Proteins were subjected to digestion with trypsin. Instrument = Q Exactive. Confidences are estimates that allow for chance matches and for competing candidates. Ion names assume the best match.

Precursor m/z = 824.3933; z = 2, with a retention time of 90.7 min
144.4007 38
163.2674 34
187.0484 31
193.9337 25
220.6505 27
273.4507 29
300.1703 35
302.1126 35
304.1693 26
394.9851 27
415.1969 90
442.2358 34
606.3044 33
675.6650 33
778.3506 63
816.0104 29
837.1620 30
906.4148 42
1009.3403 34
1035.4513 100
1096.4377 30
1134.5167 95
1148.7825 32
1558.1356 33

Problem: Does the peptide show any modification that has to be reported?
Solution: Yes. What should be reported: carbamidomethylation on C12.

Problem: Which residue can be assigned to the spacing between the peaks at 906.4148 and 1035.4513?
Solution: gap=129.0365; residue=glutamate (E); residue mass=129.0426

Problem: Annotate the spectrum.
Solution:
mz,ion
606.3044,y(5)
778.3506,y(7) +GD
906.4148,y(8) +Q
1035.4513,y(9) +E
1134.5167,y(10) +V
300.1703,b(2) +IW
415.1969,b(3) +D
302.1126,internal-WD

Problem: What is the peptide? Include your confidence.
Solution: IWDVVEQGDIGC[Carbamidomethyl]TR (confidence 99%)

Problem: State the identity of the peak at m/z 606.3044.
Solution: The ion y(5) gives the peak at m/z 606.3044; it corresponds to the last 5 residues (IGCTR), charge 1+.

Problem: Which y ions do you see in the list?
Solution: y5, y7, y8, y9 and y10.

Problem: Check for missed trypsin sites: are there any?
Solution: None.